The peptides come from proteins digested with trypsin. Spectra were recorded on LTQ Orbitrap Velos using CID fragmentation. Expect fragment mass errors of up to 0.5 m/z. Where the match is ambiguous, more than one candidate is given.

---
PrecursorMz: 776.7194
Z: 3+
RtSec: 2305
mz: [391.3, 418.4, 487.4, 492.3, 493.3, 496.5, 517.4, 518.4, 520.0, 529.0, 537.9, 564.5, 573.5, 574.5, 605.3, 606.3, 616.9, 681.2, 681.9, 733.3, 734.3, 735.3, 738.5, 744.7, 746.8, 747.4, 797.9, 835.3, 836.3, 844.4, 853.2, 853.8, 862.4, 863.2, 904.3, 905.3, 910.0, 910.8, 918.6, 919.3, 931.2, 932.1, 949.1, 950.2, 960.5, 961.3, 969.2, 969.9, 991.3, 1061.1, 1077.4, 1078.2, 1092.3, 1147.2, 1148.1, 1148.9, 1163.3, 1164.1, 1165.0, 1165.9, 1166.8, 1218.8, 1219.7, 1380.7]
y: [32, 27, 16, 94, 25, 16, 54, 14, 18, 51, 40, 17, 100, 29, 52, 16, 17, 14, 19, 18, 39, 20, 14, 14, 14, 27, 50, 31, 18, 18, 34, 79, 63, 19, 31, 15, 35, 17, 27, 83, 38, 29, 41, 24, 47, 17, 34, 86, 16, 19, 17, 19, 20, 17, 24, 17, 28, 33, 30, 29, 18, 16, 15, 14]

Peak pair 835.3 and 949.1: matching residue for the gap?
The residue matching the gap of 113.8 is asparagine (N), residue mass 114.0.

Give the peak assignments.
391.3 = y3 | 492.3 = y4 | 605.3 = y5 | 734.3 = y6 | 835.3 = y7 | 949.1 = y8 | 517.4 = b2 | 733.3 = b4 | 904.3 = b6 | 747.4 = b12++ | 797.9 = b13++ | 862.4 = b14++ | 919.3 = b15++ | 969.9 = b16++ | 1077.4 = b18++ | 573.5 = b9-H2O++ | 616.9 = b10-H2O++ | 738.5 = b12-H2O++ | 910.0 = b15-H2O++ | 960.5 = b16-H2O++ | 418.4 = b1 or y7++ | 493.3 = y4 iso1 | 518.4 = b2 iso1 | 606.3 = y5 iso1 | 735.3 = y6 iso1 | 836.3 = y7 iso1 | 905.3 = b6 iso1 | 950.2 = y8 iso1

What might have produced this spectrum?
(+304.21)-LVSEGNSTASENTEITSER
Match probability: 0.99